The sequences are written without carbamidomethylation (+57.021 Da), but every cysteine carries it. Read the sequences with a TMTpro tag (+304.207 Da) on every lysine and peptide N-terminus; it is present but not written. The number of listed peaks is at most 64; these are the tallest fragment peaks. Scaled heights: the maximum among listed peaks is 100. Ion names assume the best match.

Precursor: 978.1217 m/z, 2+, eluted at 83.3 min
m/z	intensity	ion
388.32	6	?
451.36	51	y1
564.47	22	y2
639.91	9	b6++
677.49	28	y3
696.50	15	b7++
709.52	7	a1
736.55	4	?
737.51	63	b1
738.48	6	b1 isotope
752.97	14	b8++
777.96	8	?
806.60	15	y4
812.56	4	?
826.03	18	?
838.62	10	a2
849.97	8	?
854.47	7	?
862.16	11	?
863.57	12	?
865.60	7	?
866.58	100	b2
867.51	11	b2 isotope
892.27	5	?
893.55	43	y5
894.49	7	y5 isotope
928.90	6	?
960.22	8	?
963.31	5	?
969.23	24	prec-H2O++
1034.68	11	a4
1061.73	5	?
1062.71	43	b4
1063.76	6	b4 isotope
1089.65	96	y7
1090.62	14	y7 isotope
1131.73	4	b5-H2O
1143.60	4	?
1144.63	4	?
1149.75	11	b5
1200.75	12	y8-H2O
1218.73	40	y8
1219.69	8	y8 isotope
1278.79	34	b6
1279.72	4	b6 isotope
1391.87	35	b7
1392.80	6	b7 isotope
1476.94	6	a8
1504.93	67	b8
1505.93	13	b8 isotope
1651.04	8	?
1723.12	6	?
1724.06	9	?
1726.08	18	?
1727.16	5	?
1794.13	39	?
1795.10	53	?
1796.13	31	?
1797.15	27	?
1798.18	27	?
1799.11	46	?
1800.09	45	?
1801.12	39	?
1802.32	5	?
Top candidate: KEPVSELLK [secure]
PTMs: only the fixed ones; Elemental formula: C71[13C]21H158N14[15N]6O24; Mass error: +0.2 ppm; Share of listed intensity explained: 63%; Cleavages seen: 7 of 8; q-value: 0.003; Protein match: Cathepsin D (Ctsd, P24268); Position in protein: 64-72; Measured neutral mass: 1954.229 Da; Specificity: one end was not made by the enzyme; Order not shown by the fragments: P3-V4

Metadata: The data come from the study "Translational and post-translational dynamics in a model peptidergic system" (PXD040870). Species: Rattus norvegicus. Proteome and phosphoproteome of rat supraoptic nucleus (neuronal cell bodies) and neurointermediate lobe (axonal terminals) were compared between control rats and rats water-deprived for 48 hours. Samples were TMTpro 16-plex labelled, pooled and fractionated by high pH reversed-phase chromatography before LC-MS/MS. Recorded for this sample: strain: Sprague Dawley; material: supraoptic nucleus (neuronal cell bodies); group: treatments mixed within TMT plex: control and 48 h water deprivation; fraction: 13. Protein digestion was performed with trypsin. MS2 spectra: CID, acquired on Orbitrap Fusion Lumos. Fragment tolerance: 0.5 m/z.